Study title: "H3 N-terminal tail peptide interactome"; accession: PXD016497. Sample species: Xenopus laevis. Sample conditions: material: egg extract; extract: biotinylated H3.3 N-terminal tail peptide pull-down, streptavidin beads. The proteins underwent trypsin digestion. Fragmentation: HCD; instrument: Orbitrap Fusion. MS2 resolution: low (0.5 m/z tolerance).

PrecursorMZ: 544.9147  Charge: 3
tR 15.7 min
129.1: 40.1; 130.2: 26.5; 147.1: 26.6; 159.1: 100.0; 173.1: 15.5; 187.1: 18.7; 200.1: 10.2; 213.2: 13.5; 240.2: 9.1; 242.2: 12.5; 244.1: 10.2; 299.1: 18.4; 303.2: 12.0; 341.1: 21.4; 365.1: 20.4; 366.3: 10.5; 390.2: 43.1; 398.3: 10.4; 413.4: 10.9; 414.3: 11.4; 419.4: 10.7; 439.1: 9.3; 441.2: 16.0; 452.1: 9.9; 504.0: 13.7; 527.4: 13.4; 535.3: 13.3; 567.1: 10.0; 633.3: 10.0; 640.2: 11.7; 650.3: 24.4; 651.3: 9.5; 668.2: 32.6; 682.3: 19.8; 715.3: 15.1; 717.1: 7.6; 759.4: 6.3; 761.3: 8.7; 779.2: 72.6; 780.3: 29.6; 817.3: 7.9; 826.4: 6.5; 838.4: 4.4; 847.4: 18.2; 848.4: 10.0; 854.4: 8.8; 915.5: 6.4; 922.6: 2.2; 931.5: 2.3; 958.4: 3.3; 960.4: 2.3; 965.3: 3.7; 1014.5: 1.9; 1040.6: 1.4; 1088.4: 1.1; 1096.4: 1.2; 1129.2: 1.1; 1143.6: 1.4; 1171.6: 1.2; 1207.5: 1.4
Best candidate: NIHSSEWPDQYEK [99%]
Mods: none | Molecular formula: C72H101N19O25 | Theoretical neutral mass: 1631.7216 Da | Mass error: +0.4 ppm | Bond coverage: 8 of 12 | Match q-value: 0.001 | Residues the ladder does not order: N1-H3, S5-E6, Y11-E12
Labelled peaks: y1 (147.1), y3 (439.1), y4 (567.1), y5 (682.3), y6 (779.2), y6(2+) (390.2), y7 (965.3), b3 (365.1), b4 (452.1), b6 (668.2), b7 (854.4), y1-H2O (129.1), y6-H2O (761.3), a2 (200.1), immonium W (159.1), y6+i (780.3)